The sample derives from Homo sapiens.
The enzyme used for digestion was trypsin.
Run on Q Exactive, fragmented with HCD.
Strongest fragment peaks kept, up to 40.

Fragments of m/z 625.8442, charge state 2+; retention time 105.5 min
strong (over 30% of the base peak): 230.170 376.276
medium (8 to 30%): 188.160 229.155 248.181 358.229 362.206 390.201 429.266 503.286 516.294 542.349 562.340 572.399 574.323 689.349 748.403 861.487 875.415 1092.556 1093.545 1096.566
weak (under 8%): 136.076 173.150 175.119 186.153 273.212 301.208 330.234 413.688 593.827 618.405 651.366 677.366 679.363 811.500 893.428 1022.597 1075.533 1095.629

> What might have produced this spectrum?
(tmt)-C(cam)LADADK(tmt)
Match confidence: near certain, 98%

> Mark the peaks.
230.170 [tag ion] | 376.276 [y1] | 390.201 [b1] | 689.349 [b4] | 562.340 [y3] | 362.206 [a1] | 875.415 [b6] | 861.487 [y6] | 748.403 [y5] | 574.323 [b3] | 503.286 [b2] | 677.366 [y4]

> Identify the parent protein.
Actin-related protein 2/3 complex subunit 1B (ARPC1B, O15143), residues 227 to 233.

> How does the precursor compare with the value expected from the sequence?
The theoretical value, m/z 625.8444, yields a relative error of -0.3 ppm.

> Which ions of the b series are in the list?
b1, b2, b3, b4 and b6.